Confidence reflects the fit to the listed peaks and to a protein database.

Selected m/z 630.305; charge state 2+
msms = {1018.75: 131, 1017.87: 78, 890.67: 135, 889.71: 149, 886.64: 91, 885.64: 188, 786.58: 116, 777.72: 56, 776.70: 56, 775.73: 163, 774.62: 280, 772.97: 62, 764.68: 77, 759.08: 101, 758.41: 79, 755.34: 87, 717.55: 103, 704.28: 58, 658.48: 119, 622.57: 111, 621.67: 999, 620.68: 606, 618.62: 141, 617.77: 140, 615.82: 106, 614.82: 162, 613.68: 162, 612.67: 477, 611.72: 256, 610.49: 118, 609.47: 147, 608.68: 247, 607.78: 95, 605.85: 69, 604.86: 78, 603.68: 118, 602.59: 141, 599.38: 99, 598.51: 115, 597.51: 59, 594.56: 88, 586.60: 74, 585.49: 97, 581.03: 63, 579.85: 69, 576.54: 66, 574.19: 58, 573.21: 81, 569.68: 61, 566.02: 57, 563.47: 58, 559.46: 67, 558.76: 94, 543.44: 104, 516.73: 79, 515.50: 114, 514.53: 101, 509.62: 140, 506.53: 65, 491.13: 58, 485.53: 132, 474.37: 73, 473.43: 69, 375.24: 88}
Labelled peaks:
543.44 y5
658.48 y6 +D
786.58 y7 +Q
885.64 y8 +V
474.37 b5
602.59 b6 +Q
717.55 b7 +D
585.49 b6-17
375.24 b4 or y3
621.67 prec-18(2+)
886.64 y8+i
Proposed sequence: SGMVVQDPANNK [near certain, 98%]
Modified residues: none | Bond coverage: 4 of 11 | Stretches of unproven order: S1-V4, P8-K12

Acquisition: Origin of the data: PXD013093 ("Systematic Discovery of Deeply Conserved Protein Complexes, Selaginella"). The biological material was derived from Selaginella moellendorffii. Sample conditions: run type: fraction series; material: green tissue; extract: native protein extract, size exclusion chromatography; fraction: SEC fraction 20. Enzyme used for proteolysis: trypsin. MS used: Orbitrap Fusion Lumos. Fragments were measured at unit resolution, so match them within 0.5 m/z.